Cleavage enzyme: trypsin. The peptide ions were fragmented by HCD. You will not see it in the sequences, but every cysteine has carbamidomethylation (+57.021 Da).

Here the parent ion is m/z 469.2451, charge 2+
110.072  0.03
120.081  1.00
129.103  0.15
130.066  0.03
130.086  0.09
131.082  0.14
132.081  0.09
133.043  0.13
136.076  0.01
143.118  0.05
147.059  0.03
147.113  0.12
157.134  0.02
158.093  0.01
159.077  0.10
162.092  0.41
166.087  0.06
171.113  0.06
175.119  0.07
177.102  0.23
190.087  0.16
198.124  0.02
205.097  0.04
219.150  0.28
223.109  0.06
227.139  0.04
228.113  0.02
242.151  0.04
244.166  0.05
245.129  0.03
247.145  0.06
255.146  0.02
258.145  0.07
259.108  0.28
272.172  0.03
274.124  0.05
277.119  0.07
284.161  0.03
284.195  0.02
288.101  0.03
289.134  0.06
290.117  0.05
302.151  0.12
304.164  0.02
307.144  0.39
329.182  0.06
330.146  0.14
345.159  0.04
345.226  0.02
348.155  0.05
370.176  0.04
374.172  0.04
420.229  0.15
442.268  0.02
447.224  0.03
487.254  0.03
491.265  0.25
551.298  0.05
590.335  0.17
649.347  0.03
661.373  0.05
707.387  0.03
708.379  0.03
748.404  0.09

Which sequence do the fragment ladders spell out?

The neutral mass calculated from the precursor m/z 469.2451 and charge 2+ is 936.476 Da.

y fragments, read from the C-terminus, starting with one water and one proton (19.018):
y1 147.113: +128.095 = K
y2 307.144: +160.031 = C(+57.02)
y3 420.229: +113.085 = L/I
y4 491.265: +71.036 = A
y5 590.335: +99.070 = V
y6 661.373: +71.038 = A
y7 748.404: +87.031 = S
Subtracting the last y ion from MH+: 189.08 = F with the terminal +42.01

b ladder as read from the N-terminus, with a proton (1.007) as the base:
b1 190.087: +189.080 = F with the terminal +42.01
b2 277.119: +87.032 = S
b3 348.155: +71.036 = A
b4 447.224: +99.069 = V

Assigned peptide (+42.01)-FSAVALCK, theoretical mass 936.474 Da. Telling L from I takes more than these masses.

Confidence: high, 99%
Peak labels: 120.081 = imm F, 162.092 = a1+, 307.144 = y2+, 259.108 = b2-H2O+, 491.265 = y4+, 590.335 = y5+, 190.087 = b1+, 420.229 = y3+, 129.103 = y1-H2O+, 131.082 = internal SA-CO, 330.146 = b3-H2O+, 133.043 = imm C(cam), 147.113 = y1+, 159.077 = internal SA, 130.086 = y1-NH3+, 748.404 = y7+, 277.119 = b2+, 258.145 = internal SAV, 289.134 = y2-H2O+, 171.113 = internal AV, 329.182 = internal SAVA, 143.118 = internal AV-CO, 274.124 = internal LC, 661.373 = y6+, 348.155 = b3+, 290.117 = y2-NH3+, 242.151 = internal AVA, 345.159 = internal ALC, 447.224 = b4+, 284.195 = internal VAL